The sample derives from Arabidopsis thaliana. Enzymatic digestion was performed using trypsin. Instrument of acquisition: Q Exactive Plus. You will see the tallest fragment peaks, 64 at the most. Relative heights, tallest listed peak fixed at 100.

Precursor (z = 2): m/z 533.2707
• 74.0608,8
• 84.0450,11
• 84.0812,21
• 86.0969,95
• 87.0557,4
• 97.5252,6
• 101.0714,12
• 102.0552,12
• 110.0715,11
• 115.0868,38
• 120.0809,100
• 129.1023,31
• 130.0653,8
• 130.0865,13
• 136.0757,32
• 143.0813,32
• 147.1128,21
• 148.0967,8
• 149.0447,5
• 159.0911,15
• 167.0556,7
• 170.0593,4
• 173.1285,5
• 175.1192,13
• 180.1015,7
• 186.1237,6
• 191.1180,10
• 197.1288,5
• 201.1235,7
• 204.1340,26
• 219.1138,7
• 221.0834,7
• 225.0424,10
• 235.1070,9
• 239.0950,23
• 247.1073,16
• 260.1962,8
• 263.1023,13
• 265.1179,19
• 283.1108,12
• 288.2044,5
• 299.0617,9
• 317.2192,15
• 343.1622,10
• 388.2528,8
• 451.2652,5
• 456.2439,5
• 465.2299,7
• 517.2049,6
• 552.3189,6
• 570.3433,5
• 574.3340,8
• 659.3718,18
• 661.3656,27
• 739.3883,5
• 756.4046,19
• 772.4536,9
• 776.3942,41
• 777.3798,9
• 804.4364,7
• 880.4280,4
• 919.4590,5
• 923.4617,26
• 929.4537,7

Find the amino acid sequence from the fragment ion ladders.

Precursor m/z 533.2707, charge 2+, neutral mass 1064.527 Da.

y ions, from the C-terminus, starting at water plus a proton (19.018):
y1 147.1128: +128.0950 = K
y2 260.1962: +113.0834 = L/I
y3 388.2528: +128.0566 = Q
y4 574.3340: +186.0812 = W
y5 661.3656: +87.0316 = S
y6 776.3942: +115.0286 = D
y7 923.4617: +147.0675 = F
From the last y ion up to MH+: 142.07 = a gap consistent with A + A

Sequence with mass gaps: <gap 142.07>FDSWQLK. I and L are not distinguished.

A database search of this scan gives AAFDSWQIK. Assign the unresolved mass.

AA weighs 142.074, for the gap of 142.07.
Calculated mass 1064.529 Da; observed 1064.527 Da.

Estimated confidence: 99%
Fragment matches: 84.0450 (Imm-Q-NH3); 84.0812 (Imm-K-NH3); 86.0969 (Imm-L/I); 101.0714 (Imm-Q); 115.0868 (a2); 120.0809 (Imm-F); 129.1023 (y1-H2O); 130.0865 (y1-NH3); 143.0813 (b2); 147.1128 (y1); 159.0911 (Imm-W); 191.1180 (internal AF-CO); 219.1138 (internal AF); 235.1070 (internal FD-CO); 260.1962 (y2); 263.1023 (internal FD); 388.2528 (y3); 517.2049 (internal DSWQ); 574.3340 (y4); 661.3656 (y5); 776.3942 (y6); 923.4617 (y7)